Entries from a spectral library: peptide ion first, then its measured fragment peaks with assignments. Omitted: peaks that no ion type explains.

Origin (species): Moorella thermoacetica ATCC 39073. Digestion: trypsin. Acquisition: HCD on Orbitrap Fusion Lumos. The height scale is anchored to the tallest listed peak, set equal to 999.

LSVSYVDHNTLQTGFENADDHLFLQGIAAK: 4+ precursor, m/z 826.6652
110.072; 290 immonium H
120.081; 999 immonium F
129.103; 436 y1-H2O
130.087; 243 y1-NH3
136.076; 271 immonium Y
147.113; 452 y1
173.129; 614 a2
183.114; 158 b2-H2O
201.124; 781 b2
218.151; 546 y2
242.152; 190 int GIA
272.164; 148 y3-NH3
282.181; 558 b3-H2O
289.188; 717 y3
302.098; 448 int ADD
459.294; 569 y5
549.335; 168 y10²⁺
570.332; 153 y6-NH3
587.352; 262 y6
606.845; 185 y11²⁺
664.358; 152 y12²⁺
699.871; 204 y13²⁺
700.447; 386 y7
756.897; 339 y14²⁺
812.409; 206 y15-H2O²⁺
821.406; 199 y15²⁺
821.915; 244 y15²⁺ iso1
847.511; 684 y8
894.940; 220 y16²⁺
923.463; 602 y17²⁺
960.593; 487 y9
965.472; 155 y18-NH3²⁺
973.989; 533 y18²⁺
1015.493; 148 b9
1029.508; 552 b28³⁺
1097.663; 240 y10
1211.610; 169 b11-H2O
1229.623; 299 b11
1327.690; 396 y12
1398.739; 192 y13
P(correct): 99%